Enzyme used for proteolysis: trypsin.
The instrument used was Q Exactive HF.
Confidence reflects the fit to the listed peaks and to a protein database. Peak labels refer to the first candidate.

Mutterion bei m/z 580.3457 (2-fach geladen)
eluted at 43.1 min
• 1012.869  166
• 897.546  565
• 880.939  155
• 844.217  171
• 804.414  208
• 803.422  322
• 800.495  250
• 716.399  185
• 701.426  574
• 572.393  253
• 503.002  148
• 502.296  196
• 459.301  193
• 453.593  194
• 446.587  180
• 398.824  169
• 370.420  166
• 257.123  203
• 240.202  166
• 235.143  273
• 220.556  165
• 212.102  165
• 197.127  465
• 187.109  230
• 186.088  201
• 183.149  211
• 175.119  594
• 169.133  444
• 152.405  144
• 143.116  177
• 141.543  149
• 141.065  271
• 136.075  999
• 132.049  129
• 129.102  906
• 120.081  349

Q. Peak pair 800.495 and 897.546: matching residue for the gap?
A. Gap 97.051: proline (P), residue mass 97.053.

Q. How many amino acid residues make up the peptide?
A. 10 residues long.

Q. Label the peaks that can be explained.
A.
136.075	imm. Y
175.119	y_1
701.426	y_6
897.546	y_8
235.143	a_2
800.495	y_7
459.301	y_4

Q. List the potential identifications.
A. VYPVEIVGKR [99%]

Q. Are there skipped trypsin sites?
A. 1 missed: after K9.

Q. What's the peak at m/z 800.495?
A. The m/z 800.495 peak is y_7, meaning the last 7 residues (VEIVGKR), charge 1+.